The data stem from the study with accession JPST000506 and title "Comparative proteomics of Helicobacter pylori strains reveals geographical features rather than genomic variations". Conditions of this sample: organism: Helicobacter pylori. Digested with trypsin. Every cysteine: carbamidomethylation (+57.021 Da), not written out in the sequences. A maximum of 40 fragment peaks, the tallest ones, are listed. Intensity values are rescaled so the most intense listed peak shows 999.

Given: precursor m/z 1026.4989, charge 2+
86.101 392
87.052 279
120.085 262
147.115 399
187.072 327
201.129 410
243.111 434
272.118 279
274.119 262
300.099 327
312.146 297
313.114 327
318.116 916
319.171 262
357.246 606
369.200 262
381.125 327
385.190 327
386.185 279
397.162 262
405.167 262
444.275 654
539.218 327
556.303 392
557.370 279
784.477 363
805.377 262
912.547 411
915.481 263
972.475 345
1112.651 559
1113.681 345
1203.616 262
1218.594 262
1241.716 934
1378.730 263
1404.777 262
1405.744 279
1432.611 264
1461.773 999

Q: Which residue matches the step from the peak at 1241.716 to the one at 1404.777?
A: Here the gap is 163.061, a match for tyrosine (Y) with its residue mass of 163.063.

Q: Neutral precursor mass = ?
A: Evaluating 2 × (m/z − 1.00728) gives 2050.983 Da.

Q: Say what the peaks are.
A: y13 (1461.77) | y11 (1241.72) | b3 (318.12) | y4 (444.28) | y3 (357.25) | y10 (1112.65) | y8 (912.55) | y1 (147.12) | y7 (784.48) | b2 (187.07) | b3-H2O (300.10) | internal-CGY (381.13) | y5 (557.37) | internal-LC (274.12) | y12 (1404.78)

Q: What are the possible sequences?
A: EGMLCGYESIQNLLSPLK (almost certain, 99%)

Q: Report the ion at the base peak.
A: Peak at m/z 1461.773, assigned y13: the last 13 residues (GYESIQNLLSPLK), charge 1+.